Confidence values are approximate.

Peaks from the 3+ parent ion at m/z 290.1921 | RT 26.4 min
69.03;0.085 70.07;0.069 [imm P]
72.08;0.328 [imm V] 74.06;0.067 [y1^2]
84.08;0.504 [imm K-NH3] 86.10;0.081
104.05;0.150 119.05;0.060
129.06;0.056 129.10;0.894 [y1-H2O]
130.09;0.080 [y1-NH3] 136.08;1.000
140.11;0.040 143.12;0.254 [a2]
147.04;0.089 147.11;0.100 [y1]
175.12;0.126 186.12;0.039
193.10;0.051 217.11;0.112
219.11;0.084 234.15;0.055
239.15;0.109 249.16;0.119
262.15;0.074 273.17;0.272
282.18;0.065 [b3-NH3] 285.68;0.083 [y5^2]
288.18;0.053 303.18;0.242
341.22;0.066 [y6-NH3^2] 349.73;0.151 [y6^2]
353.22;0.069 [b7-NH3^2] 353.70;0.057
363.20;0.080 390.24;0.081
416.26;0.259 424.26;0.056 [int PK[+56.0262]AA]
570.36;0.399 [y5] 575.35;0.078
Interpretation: AVKPK[+56.0262]AAK 35%
Observed mass: 867.554 Da

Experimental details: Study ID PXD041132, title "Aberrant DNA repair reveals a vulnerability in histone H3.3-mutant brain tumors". Taxon: Homo sapiens. Total extracts run on SDS-PAGE; histone and SNAP-H3.3 bands excised, propionylated, trypsin digested, C8 StageTip cleaned; C18 nanoLC 50-min gradient, Q Exactive HF DDA top10. The sample: strain: U2OS; material: cells (histone gel bands from total extract). The proteins underwent trypsin digestion. MS2 spectra: HCD, acquired on Q Exactive HF.